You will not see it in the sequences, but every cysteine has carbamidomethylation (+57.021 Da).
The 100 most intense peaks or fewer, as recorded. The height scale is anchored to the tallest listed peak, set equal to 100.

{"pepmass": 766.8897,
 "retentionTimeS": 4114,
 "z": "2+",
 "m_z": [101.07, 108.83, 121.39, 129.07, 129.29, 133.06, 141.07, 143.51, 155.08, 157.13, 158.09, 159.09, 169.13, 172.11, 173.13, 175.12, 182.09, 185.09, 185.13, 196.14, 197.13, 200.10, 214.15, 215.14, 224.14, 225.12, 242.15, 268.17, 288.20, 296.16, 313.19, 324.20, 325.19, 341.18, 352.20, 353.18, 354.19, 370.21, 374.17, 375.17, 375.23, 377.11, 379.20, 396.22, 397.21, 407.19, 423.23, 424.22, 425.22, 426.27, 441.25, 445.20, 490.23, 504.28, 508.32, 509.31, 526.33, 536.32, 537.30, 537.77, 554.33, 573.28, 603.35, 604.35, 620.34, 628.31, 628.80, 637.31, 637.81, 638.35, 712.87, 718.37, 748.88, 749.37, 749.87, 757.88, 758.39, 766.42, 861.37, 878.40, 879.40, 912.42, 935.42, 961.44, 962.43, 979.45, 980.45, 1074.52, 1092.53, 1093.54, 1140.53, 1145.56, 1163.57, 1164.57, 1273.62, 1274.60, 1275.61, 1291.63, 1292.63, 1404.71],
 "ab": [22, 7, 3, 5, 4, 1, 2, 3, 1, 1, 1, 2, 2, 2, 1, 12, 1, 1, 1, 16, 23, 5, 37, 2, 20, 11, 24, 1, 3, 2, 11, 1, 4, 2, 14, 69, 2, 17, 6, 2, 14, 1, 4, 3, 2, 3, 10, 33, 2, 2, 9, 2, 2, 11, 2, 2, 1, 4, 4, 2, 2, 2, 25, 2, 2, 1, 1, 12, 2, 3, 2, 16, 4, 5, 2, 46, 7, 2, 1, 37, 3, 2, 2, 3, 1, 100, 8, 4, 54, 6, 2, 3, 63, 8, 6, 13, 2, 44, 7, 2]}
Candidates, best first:
1. QLQALTCDVESLR [99%]
Elemental formula: C63H109N19O23S
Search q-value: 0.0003
Neutral mass: 1531.765 Da
Order not fixed by the main ion series: none
Marked peaks:
a1	101.07
AL-CO internal	157.13
y1-NH3	158.09
QA-CO internal	172.11
y1	175.12
AL internal	185.13
LT-H2O internal	197.13
QA internal	200.10
a2	214.15
LT internal	215.14
b2-H2O	224.14
b2-NH3	225.12
b2	242.15
y2	288.20
LQA internal	313.19
b3-H2O	352.20
b3-NH3	353.18
b3-NH3 M+1	354.19
b3	370.21
LTC internal	375.17
y3	375.23
TCD internal	377.11
b4-H2O	423.23
b4-NH3	424.22
b4-NH3 M+1	425.22
LQAL internal	426.27
b4	441.25
y8++	490.23
y4	504.28
a5	526.33
b5-H2O	536.32
b5-NH3	537.30
y9-H2O++	537.77
b5	554.33
y10-H2O++	573.28
y5	603.35
y5 M+1	604.35
y11-H2O++	637.31
y11-H2O++ M+1	637.81
b6-NH3	638.35
y6	718.37
prec-H2O++	757.88
prec-H2O++ M+1	758.39
y7-NH3	861.37
y7	878.40
y7 M+1	879.40
b8-H2O	912.42
y8-H2O	961.44
y8-NH3	962.43
y8	979.45
y8 M+1	980.45
y9-H2O	1074.52
y9	1092.53
y9 M+1	1093.54
b10-H2O	1140.53
y10-H2O	1145.56
y10	1163.57
y10 M+1	1164.57
y11-H2O	1273.62
y11-NH3	1274.60
y11-NH3 M+1	1275.61
y11	1291.63
y11 M+1	1292.63
y12	1404.71

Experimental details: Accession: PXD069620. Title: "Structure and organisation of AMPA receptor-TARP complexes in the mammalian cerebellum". The specimen is from Sus scrofa domesticus. Sample details: material: cerebellar synaptosome AMPA receptor complexes; treatment: GluA4 nanobody (Nb74) pull-down. Peptides were produced with trypsin as the protease. MS instrument: Q Exactive Plus | fragmentation: HCD.